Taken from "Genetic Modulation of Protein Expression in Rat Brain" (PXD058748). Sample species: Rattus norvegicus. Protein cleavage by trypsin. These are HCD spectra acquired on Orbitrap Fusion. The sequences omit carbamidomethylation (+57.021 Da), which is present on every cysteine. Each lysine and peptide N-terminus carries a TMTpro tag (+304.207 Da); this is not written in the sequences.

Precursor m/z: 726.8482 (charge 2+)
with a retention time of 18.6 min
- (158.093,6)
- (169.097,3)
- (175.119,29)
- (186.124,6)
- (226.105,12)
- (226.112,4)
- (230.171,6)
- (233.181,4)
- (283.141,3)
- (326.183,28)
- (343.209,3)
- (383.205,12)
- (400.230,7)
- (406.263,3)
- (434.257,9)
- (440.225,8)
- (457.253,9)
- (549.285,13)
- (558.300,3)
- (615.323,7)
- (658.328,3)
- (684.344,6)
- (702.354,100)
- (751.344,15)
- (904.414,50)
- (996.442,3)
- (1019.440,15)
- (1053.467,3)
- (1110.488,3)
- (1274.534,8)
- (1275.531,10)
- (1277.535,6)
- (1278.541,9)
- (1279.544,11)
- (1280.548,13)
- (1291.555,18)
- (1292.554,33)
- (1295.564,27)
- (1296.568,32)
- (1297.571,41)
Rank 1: EDSDSGTGGPAR 99%
Monoisotopic mass: 1451.6813 Da
Precursor mass error: +0.4 ppm
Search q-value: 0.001
From protein: Tetratricopeptide repeat domain 9B (Ttc9b, D3ZTK0)
Position in protein: 224-235
Protein's organism: Rattus norvegicus
Neutral mass: 1451.682 Da
Assigned peaks:
m/z 175.119: y1
m/z 343.209: y3
m/z 400.230: y4
m/z 457.253: y5
m/z 558.300: y6
m/z 615.323: y7
m/z 702.354: y8
m/z 904.414: y10
m/z 1019.440: y11
m/z 434.257: b1
m/z 549.285: b2
m/z 751.344: b4
m/z 996.442: b7
m/z 1053.467: b8
m/z 1110.488: b9
m/z 158.093: y1-NH3
m/z 326.183: y3-NH3
m/z 383.205: y4-NH3
m/z 440.225: y5-NH3
m/z 684.344: y8-H2O
m/z 406.263: a1
m/z 169.097: int(PA)
m/z 283.141: int(GGPA)